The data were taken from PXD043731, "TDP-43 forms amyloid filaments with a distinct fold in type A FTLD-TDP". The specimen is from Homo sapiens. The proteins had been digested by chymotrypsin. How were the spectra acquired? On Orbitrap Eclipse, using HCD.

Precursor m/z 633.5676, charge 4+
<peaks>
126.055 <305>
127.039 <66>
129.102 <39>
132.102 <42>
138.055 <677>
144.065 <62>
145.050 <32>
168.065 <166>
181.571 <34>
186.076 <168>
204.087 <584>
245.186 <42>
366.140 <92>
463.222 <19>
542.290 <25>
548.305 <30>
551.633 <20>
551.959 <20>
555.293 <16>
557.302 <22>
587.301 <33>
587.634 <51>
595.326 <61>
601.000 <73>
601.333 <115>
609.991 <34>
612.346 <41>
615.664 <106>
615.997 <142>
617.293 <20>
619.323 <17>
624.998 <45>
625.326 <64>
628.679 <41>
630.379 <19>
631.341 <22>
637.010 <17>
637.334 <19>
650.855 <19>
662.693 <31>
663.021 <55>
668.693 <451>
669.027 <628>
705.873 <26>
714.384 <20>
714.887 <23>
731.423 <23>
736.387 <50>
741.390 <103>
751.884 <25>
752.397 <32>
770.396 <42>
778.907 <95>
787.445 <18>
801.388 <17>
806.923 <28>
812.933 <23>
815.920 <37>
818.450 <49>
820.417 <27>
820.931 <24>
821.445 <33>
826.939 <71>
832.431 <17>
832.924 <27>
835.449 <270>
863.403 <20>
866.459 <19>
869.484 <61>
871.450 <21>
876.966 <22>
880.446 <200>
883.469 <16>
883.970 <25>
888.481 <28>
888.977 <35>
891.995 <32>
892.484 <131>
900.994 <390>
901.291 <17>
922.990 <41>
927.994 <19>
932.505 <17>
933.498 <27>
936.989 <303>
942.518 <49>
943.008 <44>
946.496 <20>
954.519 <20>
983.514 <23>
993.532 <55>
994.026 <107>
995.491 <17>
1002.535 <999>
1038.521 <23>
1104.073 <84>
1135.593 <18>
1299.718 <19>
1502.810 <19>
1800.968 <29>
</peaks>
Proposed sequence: LDRNLEKN(HexNAc2Hex2)STKQEIL
Confidence: 90%
Not ruled out: none
Chemical formula: C104H179N25O47
Theoretical neutral mass: 2530.2385 Da
Error: +1.1 ppm
Bond coverage: 8 of 14
Protein: Prosaposin (PSAP, P07602)
Protein positions: 419-433
Measured neutral mass: 2530.241 Da
Order not fixed by the main ion series: L1-L5, N8-S9, K11-Q12
Assignments: y1 132.10, y2 245.19, y5 630.38, y6 731.42, y8 932.51, y10++ 595.33, b5 612.35, b6 741.39, b7 869.48, b12++ 714.38, b13++ 778.91, b14++ 835.45, b14+++ 557.30, b12-NH3++ 705.87, b13-NH3++ 770.40, b14-NH3++ 826.94, HexNAc fragment oxonium 138.06, HexNAc fragment oxonium 144.07, HexNAc-2H2O oxonium 168.07, HexNAc-H2O oxonium 186.08, HexNAc oxonium 204.09, HexHexNAc oxonium 366.14, Y0+++ 601.00, Y1+++ 668.69, Y2+++ 736.39, Y0++ 900.99, Y1++ 1002.54, Y2++ 1104.07, Y0 1800.97, Y0+++ isotope 601.33, Y1+++ isotope 669.03, b12++ isotope 714.89